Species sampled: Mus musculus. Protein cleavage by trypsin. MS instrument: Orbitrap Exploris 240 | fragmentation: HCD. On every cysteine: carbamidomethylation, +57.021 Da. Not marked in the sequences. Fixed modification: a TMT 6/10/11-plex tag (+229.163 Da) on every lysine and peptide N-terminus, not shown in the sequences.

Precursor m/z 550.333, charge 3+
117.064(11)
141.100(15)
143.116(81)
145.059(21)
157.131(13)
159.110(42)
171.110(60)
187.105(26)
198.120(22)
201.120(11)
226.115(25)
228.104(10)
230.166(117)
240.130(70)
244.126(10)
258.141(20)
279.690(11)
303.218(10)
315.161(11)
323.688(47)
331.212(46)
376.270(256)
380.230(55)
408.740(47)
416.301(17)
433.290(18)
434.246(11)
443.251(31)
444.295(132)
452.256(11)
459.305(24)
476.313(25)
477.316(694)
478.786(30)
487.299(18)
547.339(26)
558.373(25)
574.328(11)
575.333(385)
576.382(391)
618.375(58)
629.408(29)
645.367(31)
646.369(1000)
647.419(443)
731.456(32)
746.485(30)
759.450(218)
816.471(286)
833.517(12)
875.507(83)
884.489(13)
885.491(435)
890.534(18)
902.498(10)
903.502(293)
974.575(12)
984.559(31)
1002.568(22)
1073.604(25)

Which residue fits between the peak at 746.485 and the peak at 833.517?
The spacing of 87.032 matches serine (S), whose residue mass is 87.032.

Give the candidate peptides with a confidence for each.
TLMALGSVAVTK
Reliability: 0.99

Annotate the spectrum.
646.369 b4
477.316 y2
647.419 y4
885.491 b7-H2O
576.382 y3
575.333 b3
903.502 b7
816.471 b6
376.270 y1
759.450 b5
444.295 b2
230.166 cleaved tag
875.507 a7
143.116 internal LG-CO
240.130 internal LGS-H2O
171.110 internal LG
618.375 a4
331.212 b1
159.110 internal SV-CO
731.456 a5
984.559 b8-H2O
746.485 y5
629.408 y4-H2O
187.105 internal SV
547.339 a3
1073.604 b9
226.115 internal GSV-H2O
558.373 y3-H2O
459.305 y2-H2O
1002.568 b8
145.059 internal GS
258.141 internal LGS
890.534 y7
416.301 a2
833.517 y6
974.575 a8
315.161 internal GSVA
201.120 internal VT
117.064 internal GS-CO
279.690 y3-H2O²⁺
303.218 a1
244.126 internal GSV

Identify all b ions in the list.
b1, b2, b3, b4, b5, b6, b7, b8 and b9.

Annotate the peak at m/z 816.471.
The ion b6 gives the peak at m/z 816.471; it corresponds to the first 6 residues (TLMALG), charge 1+.

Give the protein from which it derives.
Transgelin-3 (Tagln3, Q9R1Q8), residues 128 to 139.

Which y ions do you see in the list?
y1, y2, y3, y4, y5, y6 and y7.